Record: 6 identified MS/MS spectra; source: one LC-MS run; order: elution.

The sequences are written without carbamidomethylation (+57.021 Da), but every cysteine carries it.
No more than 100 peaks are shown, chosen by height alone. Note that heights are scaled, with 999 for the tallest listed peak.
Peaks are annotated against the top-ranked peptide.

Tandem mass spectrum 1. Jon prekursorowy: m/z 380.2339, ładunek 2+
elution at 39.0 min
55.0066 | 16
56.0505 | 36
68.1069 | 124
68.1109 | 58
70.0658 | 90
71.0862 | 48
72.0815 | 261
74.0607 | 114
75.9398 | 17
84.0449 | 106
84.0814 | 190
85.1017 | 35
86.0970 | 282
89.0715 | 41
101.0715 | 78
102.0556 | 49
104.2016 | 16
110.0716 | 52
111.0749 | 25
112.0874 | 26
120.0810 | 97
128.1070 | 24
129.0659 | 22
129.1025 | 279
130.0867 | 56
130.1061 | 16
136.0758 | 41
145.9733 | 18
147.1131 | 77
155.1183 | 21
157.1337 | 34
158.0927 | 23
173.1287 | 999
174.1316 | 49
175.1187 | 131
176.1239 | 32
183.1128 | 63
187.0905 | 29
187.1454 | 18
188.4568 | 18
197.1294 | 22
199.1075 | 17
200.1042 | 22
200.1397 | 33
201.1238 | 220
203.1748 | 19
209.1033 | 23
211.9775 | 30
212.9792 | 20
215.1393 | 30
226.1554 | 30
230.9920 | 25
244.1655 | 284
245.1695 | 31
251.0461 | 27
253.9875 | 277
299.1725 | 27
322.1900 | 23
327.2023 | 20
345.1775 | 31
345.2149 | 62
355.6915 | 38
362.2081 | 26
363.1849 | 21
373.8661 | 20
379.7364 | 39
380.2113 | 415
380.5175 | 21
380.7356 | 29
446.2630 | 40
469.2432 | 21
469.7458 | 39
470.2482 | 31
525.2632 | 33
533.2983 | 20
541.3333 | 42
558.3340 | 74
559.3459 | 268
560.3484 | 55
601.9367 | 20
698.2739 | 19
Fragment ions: 147.11 y1 +K, 244.17 y2 +P, 345.21 y3 +T, 446.26 y4 +T, 559.35 y5 +L, 201.12 b2 +TV, 129.10 y1-H2O, 130.09 y1-NH3, 226.16 y2-H2O, 327.20 y3-H2O, 541.33 y5-H2O, 183.11 b2-H2O, 74.06 a1, 173.13 a2, 187.15 int LT-CO, 197.13 int LT-H2O, 199.11 int TP, 215.14 int LT, 70.07 immonium P, 72.08 immonium V, 84.08 immonium K-NH3, 86.10 immonium L/I, 130.11 y1-H2O 13C, 174.13 a2 13C, 245.17 y2 13C, 560.35 y5 13C
Candidate: TVLTTPK, firm
Precursor error: -0.7 ppm; Cleavages seen: 5 of 6; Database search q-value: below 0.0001

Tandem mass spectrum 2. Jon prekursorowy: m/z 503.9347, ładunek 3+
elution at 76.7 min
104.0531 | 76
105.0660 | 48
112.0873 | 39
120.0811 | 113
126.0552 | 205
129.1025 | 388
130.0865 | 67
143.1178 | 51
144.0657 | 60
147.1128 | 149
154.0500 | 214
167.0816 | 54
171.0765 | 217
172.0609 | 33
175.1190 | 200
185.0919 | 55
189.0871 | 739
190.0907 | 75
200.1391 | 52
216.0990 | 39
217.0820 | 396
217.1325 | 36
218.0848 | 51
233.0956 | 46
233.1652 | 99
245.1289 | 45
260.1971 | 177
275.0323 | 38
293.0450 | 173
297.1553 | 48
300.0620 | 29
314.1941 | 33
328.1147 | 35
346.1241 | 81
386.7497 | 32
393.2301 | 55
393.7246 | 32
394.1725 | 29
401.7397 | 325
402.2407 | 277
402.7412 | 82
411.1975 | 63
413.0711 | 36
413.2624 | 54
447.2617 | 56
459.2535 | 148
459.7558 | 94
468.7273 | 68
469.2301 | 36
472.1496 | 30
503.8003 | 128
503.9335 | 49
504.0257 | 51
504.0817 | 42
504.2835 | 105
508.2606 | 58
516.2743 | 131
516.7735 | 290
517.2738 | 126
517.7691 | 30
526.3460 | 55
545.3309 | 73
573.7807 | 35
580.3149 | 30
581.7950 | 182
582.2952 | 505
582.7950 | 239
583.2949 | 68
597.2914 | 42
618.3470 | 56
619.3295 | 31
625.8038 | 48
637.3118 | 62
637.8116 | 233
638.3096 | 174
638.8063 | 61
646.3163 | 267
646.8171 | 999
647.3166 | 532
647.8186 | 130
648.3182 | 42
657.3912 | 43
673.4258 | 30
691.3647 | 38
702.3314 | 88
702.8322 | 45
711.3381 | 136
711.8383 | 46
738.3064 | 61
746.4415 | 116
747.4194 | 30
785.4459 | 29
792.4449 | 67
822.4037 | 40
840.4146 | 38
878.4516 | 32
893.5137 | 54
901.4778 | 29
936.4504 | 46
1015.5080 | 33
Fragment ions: 147.11 y1 +K, 260.20 y2 +L, 545.33 y5 +IGD, 673.43 y6 +K, 386.75 y7^2 +V, 297.16 b3 +[-17.0265]-QGK, 411.20 b4 +N, 738.31 b7 +PDD, 625.80 b12^2, 129.10 y1-H2O, 130.09 y1-NH3, 691.36 y13-NH3^2, 394.17 b4-NH3, 503.93 p^3
Candidate: [-17.0265]-QGKNPDDVKIGDLK, good
Precursor error: -0.8 ppm; Cleavages seen: 7 of 13; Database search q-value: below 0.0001

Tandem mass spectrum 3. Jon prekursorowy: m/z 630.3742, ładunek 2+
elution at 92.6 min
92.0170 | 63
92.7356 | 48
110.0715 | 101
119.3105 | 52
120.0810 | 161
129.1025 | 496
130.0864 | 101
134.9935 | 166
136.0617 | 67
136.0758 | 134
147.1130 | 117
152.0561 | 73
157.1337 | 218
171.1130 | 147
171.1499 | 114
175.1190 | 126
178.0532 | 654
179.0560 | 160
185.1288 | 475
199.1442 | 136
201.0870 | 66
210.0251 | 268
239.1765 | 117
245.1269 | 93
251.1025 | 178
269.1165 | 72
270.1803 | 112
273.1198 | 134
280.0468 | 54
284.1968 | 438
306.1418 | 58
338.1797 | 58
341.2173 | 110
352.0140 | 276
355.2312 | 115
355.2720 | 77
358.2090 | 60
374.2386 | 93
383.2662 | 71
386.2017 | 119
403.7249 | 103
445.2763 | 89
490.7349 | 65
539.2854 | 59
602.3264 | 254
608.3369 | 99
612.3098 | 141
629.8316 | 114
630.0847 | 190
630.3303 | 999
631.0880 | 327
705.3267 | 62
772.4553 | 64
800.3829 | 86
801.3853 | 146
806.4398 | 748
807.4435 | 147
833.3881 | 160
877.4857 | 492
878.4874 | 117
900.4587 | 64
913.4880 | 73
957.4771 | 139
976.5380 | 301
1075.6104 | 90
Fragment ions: 147.11 y1 +K, 374.24 y4 +GGL, 445.28 y5 +A, 608.34 y6 +Y, 806.44 y8 +PT, 403.72 y8^2, 877.49 y9 +A, 976.54 y10 +V, 1075.61 y11 +V, 185.13 b2 +IA, 284.20 b3 +V, 383.27 b4 +V, 129.10 y1-H2O, 130.09 y1-NH3, 157.13 a2, 355.27 a4, 270.18 int AVV, 341.22 int AVVA, 136.08 immonium Y, 807.44 y8 13C, 878.49 y9 13C
Candidate: IAVVAPTYAGGLK, firm
Precursor error: +4.2 ppm; Cleavages seen: 8 of 12; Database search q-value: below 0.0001

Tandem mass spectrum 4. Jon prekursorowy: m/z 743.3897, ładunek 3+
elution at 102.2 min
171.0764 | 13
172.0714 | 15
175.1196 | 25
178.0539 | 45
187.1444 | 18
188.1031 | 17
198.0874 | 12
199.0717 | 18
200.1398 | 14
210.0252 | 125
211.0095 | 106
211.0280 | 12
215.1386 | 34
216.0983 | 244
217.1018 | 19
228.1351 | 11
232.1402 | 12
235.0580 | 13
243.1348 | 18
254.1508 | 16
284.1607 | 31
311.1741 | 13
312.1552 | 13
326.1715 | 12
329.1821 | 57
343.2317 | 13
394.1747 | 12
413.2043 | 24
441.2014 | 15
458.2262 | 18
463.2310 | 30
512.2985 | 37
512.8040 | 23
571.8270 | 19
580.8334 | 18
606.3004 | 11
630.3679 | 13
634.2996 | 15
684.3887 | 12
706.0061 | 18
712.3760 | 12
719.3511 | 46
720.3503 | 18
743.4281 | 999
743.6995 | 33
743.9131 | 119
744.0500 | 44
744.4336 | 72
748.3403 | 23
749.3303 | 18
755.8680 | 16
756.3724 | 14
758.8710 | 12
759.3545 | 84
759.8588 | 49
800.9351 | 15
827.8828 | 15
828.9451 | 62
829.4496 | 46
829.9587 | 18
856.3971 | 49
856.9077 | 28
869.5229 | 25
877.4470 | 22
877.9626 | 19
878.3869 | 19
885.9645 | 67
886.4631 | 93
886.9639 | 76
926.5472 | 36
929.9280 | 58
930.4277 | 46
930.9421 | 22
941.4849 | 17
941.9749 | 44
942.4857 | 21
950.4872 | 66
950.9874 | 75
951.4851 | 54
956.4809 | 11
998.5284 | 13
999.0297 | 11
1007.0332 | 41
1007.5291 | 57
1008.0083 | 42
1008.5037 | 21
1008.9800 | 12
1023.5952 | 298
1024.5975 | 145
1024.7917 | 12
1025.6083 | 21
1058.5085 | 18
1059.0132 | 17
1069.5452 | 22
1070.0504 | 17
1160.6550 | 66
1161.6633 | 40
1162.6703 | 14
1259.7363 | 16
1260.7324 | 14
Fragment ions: 175.12 y1 +R, 232.14 y2 +G, 869.52 y8, 926.55 y9 +G, 1023.60 y10 +P, 512.30 y10^2, 1160.66 y11 +H, 580.83 y11^2, 1259.74 y12 +V, 630.37 y12^2, 828.95 y16^2, 885.96 y17^2 +N, 950.49 y18^2 +E, 1007.03 y19^2 +L, 216.10 b2 +TN, 329.18 b3 +L, 458.23 b4 +E, 571.83 y11-H2O^2, 877.45 y17-NH3^2, 941.48 y18-H2O^2, 941.97 y18-NH3^2, 998.53 y19-NH3^2, 198.09 b2-H2O, 199.07 b2-NH3, 311.17 b3-H2O, 312.16 b3-NH3, 441.20 b4-NH3, 188.10 a2, 172.07 int NG, 187.14 int TL-CO, 200.14 int NL-CO, 215.14 int TL, 228.14 int NL, 243.13 int LE, 326.17 int PEV, 463.23 int PEVH, 217.10 b2 13C, 512.80 y10^2 13C, 829.45 y16^2 13C, 829.96 y16^2 13C2, 886.46 y17^2 13C, 886.96 y17^2 13C2, 950.99 y18^2 13C, 951.49 y18^2 13C2, 999.03 y19-NH3^2 13C, 1007.53 y19^2 13C, 1024.60 y10 13C, 1025.61 y10 13C2, 1161.66 y11 13C, 1162.67 y11 13C2, 1260.73 y12 13C
Candidate: TNLENGNPEVHPGPTLLNVGR, good
Precursor error: +5.7 ppm; Cleavages seen: 11 of 20; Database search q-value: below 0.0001

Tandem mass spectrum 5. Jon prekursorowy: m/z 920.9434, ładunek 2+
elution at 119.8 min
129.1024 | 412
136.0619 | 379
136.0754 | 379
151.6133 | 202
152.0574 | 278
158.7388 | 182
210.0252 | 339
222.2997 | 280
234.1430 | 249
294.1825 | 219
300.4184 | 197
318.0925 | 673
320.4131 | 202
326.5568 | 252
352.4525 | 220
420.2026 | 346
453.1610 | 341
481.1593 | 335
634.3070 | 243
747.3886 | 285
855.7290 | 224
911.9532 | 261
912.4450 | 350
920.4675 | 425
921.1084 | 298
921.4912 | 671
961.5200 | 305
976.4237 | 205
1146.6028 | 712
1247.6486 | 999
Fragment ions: 420.20 y4, 634.31 y6 +VD, 747.39 y7 +I, 961.52 y9 +TI, 1146.60 y11 +GQ, 1247.65 y12 +T, 318.09 b3 +DSD, 481.16 b4 +Y, 453.16 a4, 911.95 p-H2O^2, 912.45 p-NH3^2, 136.08 immonium Y
Candidate: DSDYITGQTIIVDGGMR, firm
Precursor error: +2.7 ppm; Cleavages seen: 8 of 16; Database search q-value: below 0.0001

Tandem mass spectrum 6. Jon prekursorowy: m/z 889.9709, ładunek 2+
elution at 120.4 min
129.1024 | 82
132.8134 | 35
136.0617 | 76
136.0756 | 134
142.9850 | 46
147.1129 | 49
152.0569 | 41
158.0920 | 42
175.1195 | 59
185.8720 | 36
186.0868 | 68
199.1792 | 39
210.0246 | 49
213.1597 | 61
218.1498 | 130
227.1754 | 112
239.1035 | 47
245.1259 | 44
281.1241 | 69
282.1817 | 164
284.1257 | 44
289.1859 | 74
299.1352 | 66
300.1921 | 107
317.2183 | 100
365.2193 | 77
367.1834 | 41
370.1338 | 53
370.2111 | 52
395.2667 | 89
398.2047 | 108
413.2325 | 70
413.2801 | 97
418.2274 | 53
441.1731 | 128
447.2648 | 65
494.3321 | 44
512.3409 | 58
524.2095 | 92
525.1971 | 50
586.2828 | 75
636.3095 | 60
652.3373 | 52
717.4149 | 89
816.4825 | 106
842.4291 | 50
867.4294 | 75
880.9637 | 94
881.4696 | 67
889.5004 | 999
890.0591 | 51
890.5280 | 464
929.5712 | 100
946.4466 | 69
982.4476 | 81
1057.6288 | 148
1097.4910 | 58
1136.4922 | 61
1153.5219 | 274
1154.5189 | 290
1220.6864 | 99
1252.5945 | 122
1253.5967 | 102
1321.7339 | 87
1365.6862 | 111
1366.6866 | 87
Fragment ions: 147.11 y1 +K, 218.15 y2 +A, 317.22 y3 +V, 717.41 y7, 816.48 y8 +V, 929.57 y9 +L, 1057.63 y10 +Q, 1220.69 y11 +Y, 1321.73 y12 +T, 186.09 b2 +QG, 129.10 y1-H2O, 300.19 y3-NH3, 413.28 y4-NH3, 370.13 b4-NH3, 441.17 b5-NH3, 158.09 a2, 245.13 a3, 880.96 p-H2O^2, 136.08 immonium Y, 881.47 p-H2O^2 13C
Candidate: QGSNATYQLVSEAIVAK, firm
Precursor error: +3.5 ppm; Cleavages seen: 10 of 16; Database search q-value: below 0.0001

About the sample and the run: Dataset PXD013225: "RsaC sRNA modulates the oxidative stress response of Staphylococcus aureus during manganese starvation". Sample source (organism): Staphylococcus aureus. Sample details: material: cytoplasmic proteins; method: label-free nanoLC-MS/MS. enzyme=trypsin.